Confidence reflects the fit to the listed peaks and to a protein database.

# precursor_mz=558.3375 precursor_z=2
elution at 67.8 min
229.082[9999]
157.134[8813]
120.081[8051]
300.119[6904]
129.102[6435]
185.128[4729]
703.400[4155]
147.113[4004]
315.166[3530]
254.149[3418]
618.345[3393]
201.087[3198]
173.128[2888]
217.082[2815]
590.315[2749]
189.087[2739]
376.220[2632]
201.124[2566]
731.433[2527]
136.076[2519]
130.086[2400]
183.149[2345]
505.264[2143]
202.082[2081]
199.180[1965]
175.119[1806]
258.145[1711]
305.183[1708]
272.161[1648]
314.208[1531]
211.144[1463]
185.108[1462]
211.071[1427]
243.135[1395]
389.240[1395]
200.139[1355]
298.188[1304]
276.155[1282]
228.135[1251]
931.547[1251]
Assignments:
129.102,y1-H2O
130.086,y1-NH3
147.113,y1
157.134,a2
185.128,b2
200.139,y2-H2O
201.124,y2-NH3
254.149,b3-H2O
272.161,b3
305.183,y3
314.208,internal-LSL
376.220,y4
505.264,y5
618.345,y6
731.433,y7
931.547,y9
Best candidate: ALSLILEASAK - 99%
Mods: none
Formula: C50H90N12O16
Theoretical neutral mass: 1114.6598 Da
Intensity explained: 42%
Cleavages seen: 8 of 10
Protein: DUF4139 domain-containing protein (TDE_2671, Q73JA4)
Precursor neutral mass: 1114.660 Da
Stretches of unproven order: A1-L2, S9-A10

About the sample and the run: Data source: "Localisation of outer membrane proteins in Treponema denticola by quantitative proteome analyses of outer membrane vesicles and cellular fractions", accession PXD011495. The analysed material came from Treponema denticola ATCC 35405. The sample: strain: ATCC 35405. The protein sample was treated with trypsin for digestion. Spectra were acquired on Q Exactive.